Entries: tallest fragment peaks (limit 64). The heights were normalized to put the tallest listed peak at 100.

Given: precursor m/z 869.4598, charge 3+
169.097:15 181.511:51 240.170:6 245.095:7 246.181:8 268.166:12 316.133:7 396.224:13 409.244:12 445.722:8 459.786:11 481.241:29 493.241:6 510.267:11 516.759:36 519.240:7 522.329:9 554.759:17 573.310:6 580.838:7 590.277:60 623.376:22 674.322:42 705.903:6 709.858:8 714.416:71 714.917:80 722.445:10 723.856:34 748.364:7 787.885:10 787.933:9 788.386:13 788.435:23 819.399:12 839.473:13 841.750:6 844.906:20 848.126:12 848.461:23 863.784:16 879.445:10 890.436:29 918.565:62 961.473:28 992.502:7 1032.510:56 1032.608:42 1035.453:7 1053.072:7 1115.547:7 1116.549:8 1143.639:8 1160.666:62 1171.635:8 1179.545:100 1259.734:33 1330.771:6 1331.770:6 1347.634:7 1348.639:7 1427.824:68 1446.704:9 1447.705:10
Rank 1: LVDHGPEAAAAM(+15.99)PAVQNPVVTLYVK
Match probability: 99%
Mods: oxidation on M12
Elemental formula: C117H188N30O35S
Intensity explained: 87%
Protein: Importin subunit alpha (CHLRE_02g094350v5, A0A2K3E1G3)
Residues the ladder does not order: L1-E7, P18-V19, V24-K25
Explained peaks:
169.097 15 internal PA
181.511 51 ?
240.170 6 ?
245.095 7 internal M(+15.99)P
246.181 8 y2
268.166 12 internal PAV
316.133 7 internal AM(+15.99)P
396.224 13 internal PAVQ
409.244 12 y3
445.722 8 b9^2
459.786 11 y8^2
481.241 29 b10^2
493.241 6 ?
510.267 11 internal PAVQN
516.759 36 b11^2
519.240 7 ?
522.329 9 y4
554.759 17 ?
573.310 6 ?
580.838 7 y10^2
590.277 60 b12^2
623.376 22 y5
674.322 42 b14^2
705.903 6 y13-NH3^2
709.858 8 ?
714.416 71 y13^2
714.917 80 y13^2 13C
722.445 10 y6
723.856 34 b15^2
748.364 7 b7
787.885 10 b16^2
787.933 9 y14^2
788.386 13 b16^2 13C
788.435 23 ?
819.399 12 b8
839.473 13 ?
841.750 6 ?
844.906 20 b17^2
848.126 12 p-CH4SO^3
848.461 23 p-CH4SO^3 13C
863.784 16 p-NH3^3
879.445 10 ?
890.436 29 b9
918.565 62 y8
961.473 28 b10
992.502 7 b20^2
1032.510 56 b11
1032.608 42 y9
1035.453 7 ?
1053.072 7 ?
1115.547 7 b12-CH4SO
1116.549 8 b12-CH4SO 13C
1143.639 8 y10-NH3
1160.666 62 y10
1171.635 8 ?
1179.545 100 b12
1259.734 33 y11
1330.771 6 y12
1331.770 6 y12 13C
1347.634 7 b14
1348.639 7 b14 13C
1427.824 68 y13
1446.704 9 b15
1447.705 10 b15 13C

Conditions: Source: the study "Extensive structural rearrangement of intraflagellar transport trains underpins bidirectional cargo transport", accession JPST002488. Species: Chlamydomonas reinhardtii. Conditions of this sample: strain: CC-4422 (dhc1b-3, mt+); genotype: dhc1b-3 temperature-sensitive dynein-2 heavy chain mutant; material: cilia; treatment: 34 °C for 10 hours, in situ DSSO cross-linking; medium: Tris-acetate-phosphate (TAP); extract: DSSO cross-linked peptides, size exclusion chromatography fraction; fraction: SEC A4. The digest was prepared with trypsin. The measurements were made on Orbitrap Eclipse.